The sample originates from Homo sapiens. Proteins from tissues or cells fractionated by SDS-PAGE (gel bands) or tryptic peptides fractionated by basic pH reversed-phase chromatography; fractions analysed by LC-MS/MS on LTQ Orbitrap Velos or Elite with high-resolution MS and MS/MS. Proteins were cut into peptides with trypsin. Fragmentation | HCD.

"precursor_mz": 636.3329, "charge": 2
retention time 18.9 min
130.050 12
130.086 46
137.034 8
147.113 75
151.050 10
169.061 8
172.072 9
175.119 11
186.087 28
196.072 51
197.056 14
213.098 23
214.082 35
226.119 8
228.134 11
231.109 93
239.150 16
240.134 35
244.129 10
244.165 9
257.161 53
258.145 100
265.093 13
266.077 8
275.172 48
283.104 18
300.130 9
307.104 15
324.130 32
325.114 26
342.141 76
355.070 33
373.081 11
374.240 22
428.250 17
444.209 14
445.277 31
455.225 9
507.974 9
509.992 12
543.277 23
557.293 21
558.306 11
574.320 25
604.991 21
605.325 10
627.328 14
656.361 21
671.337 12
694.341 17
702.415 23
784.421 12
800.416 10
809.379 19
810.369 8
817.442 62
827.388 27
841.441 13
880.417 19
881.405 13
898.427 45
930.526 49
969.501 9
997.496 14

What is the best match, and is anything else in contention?
1. [+42.0106]-NGQIDKEAVQK (secure, 99%)

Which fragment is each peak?
y1-NH3 130.086 | y1 147.113 | a2 186.087 | b2-H2O 196.072 | b2-NH3 197.056 | b2 214.082 | internal VQ 228.134 | internal DK 244.129 | y2-H2O 257.161 | y2-NH3 258.145 | y2 275.172 | b3-H2O 324.130 | b3-NH3 325.114 | b3 342.141 | y3 374.240 | y4-NH3 428.250 | internal DKEA 444.209 | y4 445.277 | b4 455.225 | y5-NH3 557.293 | y10^2+ 558.306 | y5 574.320 | precursor-H2O^2+ 627.328 | y6 702.415 | y7-NH3 800.416 | b7-H2O 809.379 | b7-NH3 810.369 | y7 817.442 | b7 827.388 | b8-H2O 880.417 | b8-NH3 881.405 | b8 898.427 | y8 930.526 | a9 969.501 | b9 997.496

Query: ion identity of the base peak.
m/z 258.145 represents y2-NH3, namely the last 2 residues (QK), charge 1+ after loss of ammonia.

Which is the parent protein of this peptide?
ATP-dependent 6-phosphofructokinase, platelet type (PFKP, Q01813), residues 151 to 161.